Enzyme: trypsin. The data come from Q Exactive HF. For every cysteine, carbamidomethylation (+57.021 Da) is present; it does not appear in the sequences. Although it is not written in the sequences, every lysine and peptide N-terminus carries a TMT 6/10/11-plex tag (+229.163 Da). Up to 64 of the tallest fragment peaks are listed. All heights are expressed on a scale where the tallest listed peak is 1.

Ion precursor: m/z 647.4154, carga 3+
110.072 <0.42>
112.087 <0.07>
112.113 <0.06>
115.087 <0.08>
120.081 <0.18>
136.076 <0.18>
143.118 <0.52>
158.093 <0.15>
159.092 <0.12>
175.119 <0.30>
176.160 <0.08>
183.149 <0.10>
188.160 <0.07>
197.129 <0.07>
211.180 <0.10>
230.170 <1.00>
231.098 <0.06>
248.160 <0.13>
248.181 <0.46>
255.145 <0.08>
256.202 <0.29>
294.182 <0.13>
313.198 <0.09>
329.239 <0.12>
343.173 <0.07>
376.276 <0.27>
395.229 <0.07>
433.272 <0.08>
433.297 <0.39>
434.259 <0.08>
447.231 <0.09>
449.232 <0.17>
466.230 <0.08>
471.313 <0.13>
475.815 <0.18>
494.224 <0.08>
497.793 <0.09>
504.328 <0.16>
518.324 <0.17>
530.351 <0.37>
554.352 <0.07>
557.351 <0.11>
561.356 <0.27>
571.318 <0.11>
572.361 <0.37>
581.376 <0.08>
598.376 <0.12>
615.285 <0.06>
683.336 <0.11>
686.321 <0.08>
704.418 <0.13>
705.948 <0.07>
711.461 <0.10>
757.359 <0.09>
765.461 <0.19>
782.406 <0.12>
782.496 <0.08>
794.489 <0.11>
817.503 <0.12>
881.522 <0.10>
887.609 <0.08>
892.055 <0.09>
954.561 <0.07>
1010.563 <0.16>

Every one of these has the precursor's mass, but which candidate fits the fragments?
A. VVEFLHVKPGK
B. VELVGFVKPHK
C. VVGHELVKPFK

Final answer: A, VVEFLHVKPGK.

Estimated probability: 99%
Fragment ions: 110.072 imm(H); 120.081 imm(F); 230.170 tag ion; 329.239 b(1); 376.276 y(1); 433.297 y(2); 530.351 y(3); 557.351 b(3); 704.418 b(4); 705.948 b(8)(2+); 817.503 b(5); 887.609 y(4); 954.561 b(6)